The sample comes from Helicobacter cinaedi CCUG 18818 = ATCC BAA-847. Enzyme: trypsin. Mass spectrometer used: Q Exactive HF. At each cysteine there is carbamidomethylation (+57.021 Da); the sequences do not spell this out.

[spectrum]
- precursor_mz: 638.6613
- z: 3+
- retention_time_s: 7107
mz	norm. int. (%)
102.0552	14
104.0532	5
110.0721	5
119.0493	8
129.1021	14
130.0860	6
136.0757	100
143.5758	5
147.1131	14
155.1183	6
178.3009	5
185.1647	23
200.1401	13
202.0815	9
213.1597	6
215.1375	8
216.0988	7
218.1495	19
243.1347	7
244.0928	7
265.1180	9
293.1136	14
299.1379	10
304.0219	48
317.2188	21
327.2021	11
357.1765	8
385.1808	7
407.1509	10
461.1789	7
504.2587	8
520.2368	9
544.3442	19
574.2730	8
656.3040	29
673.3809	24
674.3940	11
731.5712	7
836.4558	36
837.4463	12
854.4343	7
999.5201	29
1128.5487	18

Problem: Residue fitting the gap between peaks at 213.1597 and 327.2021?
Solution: The gap comes to 114.0424. The residue that fits is asparagine (N), residue mass 114.0429.

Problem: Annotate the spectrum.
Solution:
- 147.1131: y1 +K
- 218.1495: y2 +A
- 317.2188: y3 +V
- 544.3442: y5 +NL
- 673.3809: y6 +E
- 836.4558: y7 +Y
- 999.5201: y8 +Y
- 1128.5487: y9 +E
- 213.1597: b2 +VL
- 327.2021: b3 +N
- 129.1021: y1-H2O
- 130.0860: y1-NH3
- 200.1401: y2-H2O
- 656.3040: b7-NH3
- 185.1647: a2
- 202.0815: int. NS
- 215.1375: int. IE-CO
- 216.0988: int. SAG
- 243.1347: int. IE
- 244.0928: int. EN
- 265.1180: int. EY-CO
- 293.1136: int. EY
- 357.1765: int. ENL
- 520.2368: int. YENL
- 102.0552: imm E
- 104.0532: imm M
- 136.0757: imm Y

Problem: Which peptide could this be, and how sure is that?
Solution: {"VLNSAGMIEYYENLVAK": 0.99}

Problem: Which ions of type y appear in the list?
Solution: y1, y2, y3, y5, y6, y7, y8 and y9.

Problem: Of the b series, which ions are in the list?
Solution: b2 and b3.

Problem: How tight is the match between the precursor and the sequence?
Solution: The m/z calculates to 638.6608, so the error is +0.8 ppm.

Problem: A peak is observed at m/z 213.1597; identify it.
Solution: Assignment for m/z 213.1597: b2, i.e. the first 2 residues (VL), charge 1+.